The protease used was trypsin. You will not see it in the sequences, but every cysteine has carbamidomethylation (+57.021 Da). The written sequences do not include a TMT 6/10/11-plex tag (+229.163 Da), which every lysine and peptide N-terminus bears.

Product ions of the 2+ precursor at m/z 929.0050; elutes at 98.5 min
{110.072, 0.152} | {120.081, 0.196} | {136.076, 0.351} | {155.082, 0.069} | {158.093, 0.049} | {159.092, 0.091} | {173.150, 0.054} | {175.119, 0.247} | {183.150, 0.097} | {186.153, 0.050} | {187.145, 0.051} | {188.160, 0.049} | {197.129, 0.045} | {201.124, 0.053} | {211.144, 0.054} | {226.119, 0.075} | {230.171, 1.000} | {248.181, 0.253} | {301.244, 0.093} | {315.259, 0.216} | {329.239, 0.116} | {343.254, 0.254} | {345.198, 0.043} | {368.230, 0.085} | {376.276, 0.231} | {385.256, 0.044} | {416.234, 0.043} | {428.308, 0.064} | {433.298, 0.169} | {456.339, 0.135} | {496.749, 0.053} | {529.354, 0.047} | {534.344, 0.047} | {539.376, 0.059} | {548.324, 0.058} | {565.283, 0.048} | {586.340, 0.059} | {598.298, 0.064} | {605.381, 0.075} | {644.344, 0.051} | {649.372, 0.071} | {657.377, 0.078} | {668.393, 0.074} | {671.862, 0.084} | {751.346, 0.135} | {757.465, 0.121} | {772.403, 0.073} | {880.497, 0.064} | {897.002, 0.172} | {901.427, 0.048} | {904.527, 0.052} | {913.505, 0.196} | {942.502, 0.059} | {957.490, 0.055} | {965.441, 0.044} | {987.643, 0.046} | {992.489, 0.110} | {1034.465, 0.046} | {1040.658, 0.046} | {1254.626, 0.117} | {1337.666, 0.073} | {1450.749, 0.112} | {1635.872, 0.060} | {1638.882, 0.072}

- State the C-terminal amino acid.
  Arginine, symbol R.

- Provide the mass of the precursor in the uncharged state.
  1855.995 Da, which is the difference m/z − 1.00728 multiplied by 2.

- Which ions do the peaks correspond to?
  175.119,y1 +R
385.256,y3 +PL
913.505,y7
1254.626,y10 +PED
343.254,b1 +I
456.339,b2 +L
158.093,y1-17
368.230,y3-17
1337.666,y11-64
1450.749,y12-64
539.376,b3-64
880.497,b6-64
315.259,a1
897.002,precursor-64^2+
159.092,Imm-W
230.171,tag ion

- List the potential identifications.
  ILM(+15.99)PEDWVGWPLR (confidence 99%)

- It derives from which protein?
  NAD(P)H-quinone oxidoreductase subunit J (ndhJ, Q31P07), residues 145 to 157 (other genes whose proteins hold it: 1).

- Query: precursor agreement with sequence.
  That is an error of +5.2 ppm, since the calculated m/z is 929.0002.

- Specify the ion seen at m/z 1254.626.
  Ion y10 is the peak at m/z 1254.626: the last 10 residues (PEDWVGWPLR), charge 1+.